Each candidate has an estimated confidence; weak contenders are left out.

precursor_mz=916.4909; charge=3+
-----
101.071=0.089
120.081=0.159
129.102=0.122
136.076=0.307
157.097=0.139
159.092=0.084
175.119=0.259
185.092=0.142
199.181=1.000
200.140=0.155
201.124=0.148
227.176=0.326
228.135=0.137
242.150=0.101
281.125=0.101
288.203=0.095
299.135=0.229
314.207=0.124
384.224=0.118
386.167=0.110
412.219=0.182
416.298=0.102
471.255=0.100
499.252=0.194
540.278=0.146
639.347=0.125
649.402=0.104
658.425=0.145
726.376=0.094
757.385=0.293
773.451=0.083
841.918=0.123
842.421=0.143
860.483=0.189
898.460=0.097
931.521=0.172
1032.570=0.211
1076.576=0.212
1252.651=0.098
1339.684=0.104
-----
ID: IISPSNIQVIGGTQSGYTASDLEKLR - confident
Chemical formula: C119H199N33O41; Mass error: +0.3 ppm; Explained intensity: 78%; Neutral mass: 2746.451 Da; Termini: one end was not made by the enzyme
Ions assigned:
m/z 175.12: y1
m/z 288.20: y2
m/z 416.30: y3
m/z 658.43: y5
m/z 773.45: y6
m/z 860.48: y7
m/z 931.52: y8
m/z 1032.57: y9
m/z 1252.65: y11
m/z 1339.68: y12
m/z 841.92: y16^2
m/z 898.46: y17^2
m/z 227.18: b2
m/z 314.21: b3
m/z 200.14: y3-NH3^2
m/z 199.18: a2
m/z 157.10: internal SP-CO
m/z 185.09: internal SP
m/z 201.12: internal IS
m/z 228.14: internal NI
m/z 242.15: internal IQ
m/z 281.13: internal PSN-H2O
m/z 299.14: internal PSN
m/z 386.17: internal SPSN
m/z 412.22: internal PSNI
m/z 540.28: internal PSNIQ
m/z 639.35: internal PSNIQV
m/z 101.07: Q immonium
m/z 136.08: Y immonium
m/z 842.42: y16^2 13C

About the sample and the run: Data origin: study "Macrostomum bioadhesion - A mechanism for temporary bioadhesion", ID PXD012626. Sample: Macrostomum lignano. Recorded for this sample: strain: DV1. Enzyme: trypsin. Instrument: Q Exactive; fragmentation: HCD.